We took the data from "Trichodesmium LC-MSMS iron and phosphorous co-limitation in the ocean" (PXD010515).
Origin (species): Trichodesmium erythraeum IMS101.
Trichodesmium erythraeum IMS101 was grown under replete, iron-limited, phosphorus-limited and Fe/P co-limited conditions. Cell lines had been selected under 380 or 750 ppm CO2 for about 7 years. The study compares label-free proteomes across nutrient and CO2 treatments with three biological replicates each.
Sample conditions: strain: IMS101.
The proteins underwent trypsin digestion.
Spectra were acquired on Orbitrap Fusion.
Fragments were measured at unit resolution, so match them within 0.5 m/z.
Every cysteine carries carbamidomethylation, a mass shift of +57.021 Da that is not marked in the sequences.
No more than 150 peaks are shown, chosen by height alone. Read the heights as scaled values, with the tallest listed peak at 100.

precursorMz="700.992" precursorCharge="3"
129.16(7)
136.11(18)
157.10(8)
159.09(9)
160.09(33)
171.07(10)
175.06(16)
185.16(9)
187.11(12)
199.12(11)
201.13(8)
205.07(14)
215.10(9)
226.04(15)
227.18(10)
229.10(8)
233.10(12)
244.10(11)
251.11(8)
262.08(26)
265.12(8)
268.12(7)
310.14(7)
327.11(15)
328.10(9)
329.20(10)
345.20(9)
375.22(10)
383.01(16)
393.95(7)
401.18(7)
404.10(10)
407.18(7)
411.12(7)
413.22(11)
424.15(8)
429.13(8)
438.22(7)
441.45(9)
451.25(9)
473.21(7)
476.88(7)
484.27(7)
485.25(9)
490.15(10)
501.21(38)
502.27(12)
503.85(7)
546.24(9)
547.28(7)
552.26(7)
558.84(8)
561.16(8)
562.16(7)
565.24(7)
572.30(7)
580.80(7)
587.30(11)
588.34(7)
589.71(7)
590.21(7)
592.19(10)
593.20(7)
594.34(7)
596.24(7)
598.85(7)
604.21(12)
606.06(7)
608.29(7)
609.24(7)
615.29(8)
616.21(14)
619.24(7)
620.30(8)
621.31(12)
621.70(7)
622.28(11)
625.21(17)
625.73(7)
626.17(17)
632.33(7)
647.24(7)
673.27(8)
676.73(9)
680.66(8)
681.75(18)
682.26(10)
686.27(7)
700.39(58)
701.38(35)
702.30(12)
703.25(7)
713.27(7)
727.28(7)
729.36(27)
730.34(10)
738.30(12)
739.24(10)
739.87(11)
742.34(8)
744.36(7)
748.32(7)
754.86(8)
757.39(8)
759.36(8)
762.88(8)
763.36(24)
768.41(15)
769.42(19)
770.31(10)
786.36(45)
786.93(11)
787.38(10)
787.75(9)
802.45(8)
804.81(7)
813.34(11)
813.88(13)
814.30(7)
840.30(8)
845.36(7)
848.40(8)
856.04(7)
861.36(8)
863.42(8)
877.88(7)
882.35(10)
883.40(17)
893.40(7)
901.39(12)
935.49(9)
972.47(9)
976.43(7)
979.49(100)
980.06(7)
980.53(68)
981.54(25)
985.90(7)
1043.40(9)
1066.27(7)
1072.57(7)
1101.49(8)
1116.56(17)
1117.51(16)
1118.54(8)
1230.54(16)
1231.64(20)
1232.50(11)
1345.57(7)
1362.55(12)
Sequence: MTNETYMNHPNFGLLYR
Certainty: secure
Formula: C93H137N25O27S2
Theoretical neutral mass: 2099.9557 Da
Matched intensity: 18%
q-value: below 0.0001
From protein: DUF3539 family protein (Tery_4902, Q10V98)
Species: Trichodesmium erythraeum
Observed mass: 2099.954 Da
Order not shown by the fragments: M1-T2, Y6-M7, P10-N11, L15-Y16
Assigned peaks: 979.49 (y8), 769.42 (b13++), 136.11 (imm Y), 1116.56 (y9), 1230.54 (y10), 175.06 (y1), 768.41 (y6), 205.07 (a2), 621.31 (y5), 233.10 (b2), 813.34 (y13++), 490.15 (y8++), 882.35 (y7 or b15++), 215.10 (b2-H2O), 546.24 (y4-H2O), 451.25 (y3), 157.10 (y1-H2O), 762.88 (y12++), 558.84 (y9++), 877.88 (y14++)